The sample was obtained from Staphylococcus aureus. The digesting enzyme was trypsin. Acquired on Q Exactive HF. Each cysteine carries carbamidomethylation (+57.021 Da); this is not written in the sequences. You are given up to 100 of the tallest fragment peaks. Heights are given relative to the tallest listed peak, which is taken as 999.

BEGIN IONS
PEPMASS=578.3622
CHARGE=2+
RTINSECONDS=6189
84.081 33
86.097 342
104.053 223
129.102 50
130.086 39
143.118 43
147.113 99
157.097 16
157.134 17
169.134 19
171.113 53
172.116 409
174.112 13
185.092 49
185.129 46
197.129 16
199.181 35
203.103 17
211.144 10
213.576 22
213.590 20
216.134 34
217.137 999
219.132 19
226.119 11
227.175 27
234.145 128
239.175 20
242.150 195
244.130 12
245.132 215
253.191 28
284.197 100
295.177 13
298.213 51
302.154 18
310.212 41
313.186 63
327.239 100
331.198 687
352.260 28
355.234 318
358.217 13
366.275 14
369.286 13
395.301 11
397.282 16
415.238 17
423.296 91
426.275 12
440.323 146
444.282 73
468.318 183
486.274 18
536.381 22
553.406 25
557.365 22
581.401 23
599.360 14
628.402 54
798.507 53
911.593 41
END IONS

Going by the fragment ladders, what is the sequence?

The precursor m/z of 578.3622 at charge 2+ translates to a neutral mass of 1154.710 Da.

The y series goes from the C-terminus, and its starting value is water plus a proton (19.018):
y1 147.113: +128.095 = K
y2 234.145: +87.032 = S
y3 331.198: +97.053 = P
y4 444.282: +113.084 = L/I
y5 557.365: +113.083 = L/I
y6 628.402: +71.037 = A
y8 798.507: +170.105 = possibly A + V, or G + L/I
y9 911.593: +113.086 = L/I
Whole peptide (MH+) minus the last y ion: 244.12 = possibly F + P, or L/I + M

b-ion series, N-terminus onward, starting at 1.007 (a proton):
b2 245.132: +244.125 = possibly F + P, or L/I + M
b3 358.217: +113.085 = L/I
b4 415.238: +57.021 = G
b6 599.360: +184.122 = possibly A + L/I

Between the cleavages of b 415.238 and y 628.402, by the precursor mass: 113.08 = L/I

From these steps alone: [244.125]LGLALLPSK. I and L are not distinguished.

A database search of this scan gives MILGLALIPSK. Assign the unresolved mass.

244.125 Da is MI, whose residues add up to 244.125.
Its calculated mass is 1154.710 Da, and the precursor gives 1154.710.

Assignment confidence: almost certain, 99%
Assignments: immonium K-NH3 (84.081), immonium L/I (86.097), immonium M (104.053), y1-H2O+ (129.102), y1-NH3+ (130.086), int(LG-CO) (143.118), y1+ (147.113), int(PS-CO) (157.097), int(LA-CO) (157.134), int(LG) (171.113), int(PS) (185.092), int(LA) (185.129), int(IL-CO) (199.181), int(IP) (211.144), y2-H2O+ (216.134), a2+ (217.137), int(IL) (227.175), y2+ (234.145), int(GLA) (242.150), b2+ (245.132), int(ILG) (284.197), int(LAL) (298.213), y3-H2O+ (313.186), y3+ (331.198), int(LGLA) (355.234), b3+ (358.217), int(ILGL) (397.282), b4+ (415.238), y4-H2O+ (426.275), y4+ (444.282), y5+ (557.365), b6+ (599.360), y6+ (628.402), y8+ (798.507), y9+ (911.593)